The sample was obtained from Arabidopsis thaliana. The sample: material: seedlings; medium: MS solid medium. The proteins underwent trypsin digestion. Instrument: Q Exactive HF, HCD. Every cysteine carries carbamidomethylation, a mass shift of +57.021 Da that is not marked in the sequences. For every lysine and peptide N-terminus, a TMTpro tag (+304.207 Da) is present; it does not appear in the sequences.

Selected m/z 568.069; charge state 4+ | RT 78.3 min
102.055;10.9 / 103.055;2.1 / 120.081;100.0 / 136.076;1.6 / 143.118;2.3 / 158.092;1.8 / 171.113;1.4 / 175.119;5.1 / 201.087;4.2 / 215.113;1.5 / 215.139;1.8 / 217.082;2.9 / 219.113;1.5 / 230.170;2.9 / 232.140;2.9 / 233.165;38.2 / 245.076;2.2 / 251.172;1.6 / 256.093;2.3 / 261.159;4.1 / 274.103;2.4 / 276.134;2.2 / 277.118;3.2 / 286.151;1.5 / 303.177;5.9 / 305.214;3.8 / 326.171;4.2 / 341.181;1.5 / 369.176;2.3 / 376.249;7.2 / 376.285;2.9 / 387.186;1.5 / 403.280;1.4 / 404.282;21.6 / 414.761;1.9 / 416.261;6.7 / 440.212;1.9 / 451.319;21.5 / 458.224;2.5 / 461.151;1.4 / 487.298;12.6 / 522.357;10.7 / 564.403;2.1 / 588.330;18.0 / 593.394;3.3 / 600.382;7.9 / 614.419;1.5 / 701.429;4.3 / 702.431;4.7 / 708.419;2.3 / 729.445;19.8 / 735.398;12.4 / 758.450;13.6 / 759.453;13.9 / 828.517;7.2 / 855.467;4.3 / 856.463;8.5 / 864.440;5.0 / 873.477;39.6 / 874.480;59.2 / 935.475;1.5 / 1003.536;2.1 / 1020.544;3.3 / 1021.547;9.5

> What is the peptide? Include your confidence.
VPIDVFAGITDEDAAK
Certainty: 99%
Close rivals: n/a

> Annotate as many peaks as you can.
451.319 y1
522.357 y2
593.394 y3
708.419 y4
404.282 b1
614.419 b3
729.445 b4
828.517 b5
376.285 a1
276.134 internal FAG
326.171 internal PID
387.186 internal GITD
461.151 internal TDED
102.055 imm(E)
120.081 imm(F)
305.214 tag ion

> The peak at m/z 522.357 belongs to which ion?
Assignment for m/z 522.357: y2, i.e. the last 2 residues (AK), charge 1+.

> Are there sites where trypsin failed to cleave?
Zero missed sites.

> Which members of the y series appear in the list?
y1, y2, y3 and y4.

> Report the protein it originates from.
Succinate--CoA ligase [ADP-forming] subunit beta, mitochondrial (At2g20420, O82662), residues 181 to 196; it is shared, with other genes numbering 2.